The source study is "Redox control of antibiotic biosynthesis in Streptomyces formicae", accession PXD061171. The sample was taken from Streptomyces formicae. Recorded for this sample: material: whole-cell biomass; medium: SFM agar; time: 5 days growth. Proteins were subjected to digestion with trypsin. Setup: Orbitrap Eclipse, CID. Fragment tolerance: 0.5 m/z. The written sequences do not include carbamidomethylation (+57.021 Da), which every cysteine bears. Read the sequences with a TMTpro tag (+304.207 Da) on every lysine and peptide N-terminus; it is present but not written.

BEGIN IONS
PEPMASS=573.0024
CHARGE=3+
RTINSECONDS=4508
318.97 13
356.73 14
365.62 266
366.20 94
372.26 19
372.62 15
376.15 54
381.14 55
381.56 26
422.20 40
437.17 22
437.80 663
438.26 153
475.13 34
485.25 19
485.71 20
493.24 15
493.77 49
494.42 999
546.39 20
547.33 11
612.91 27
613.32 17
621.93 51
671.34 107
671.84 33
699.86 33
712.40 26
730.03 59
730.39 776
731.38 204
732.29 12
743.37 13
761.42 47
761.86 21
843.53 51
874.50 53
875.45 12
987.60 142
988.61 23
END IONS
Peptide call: AAVTNLLPSAVGSGR
Match confidence: firm
Modifications: only the fixed ones
Theoretical neutral mass: 1715.9855 Da
Backbone bonds with an ion: 5 of 14
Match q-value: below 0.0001
Protein: Putative serine protease (KY5_1493, A0A291Q463)
Measured neutral mass: 1715.985 Da
Order not shown by the fragments: A1-N5, P8-A10, V11-G12, S13-R15
Fragment assignments: 365.62 -> y8 2+; 422.20 -> y9 2+; 437.80 -> b6 2+; 475.13 -> y5; 494.42 -> b7 2+; 612.91 -> b10-H2O 2+; 621.93 -> b10 2+; 671.34 -> y14 2+ or b11 2+; 699.86 -> b12 2+; 712.40 -> y8-H2O; 730.39 -> y8; 731.38 -> y8 13C; 761.42 -> b5; 843.53 -> y9; 874.50 -> b6; 875.45 -> b6 13C; 987.60 -> b7; 988.61 -> b7 13C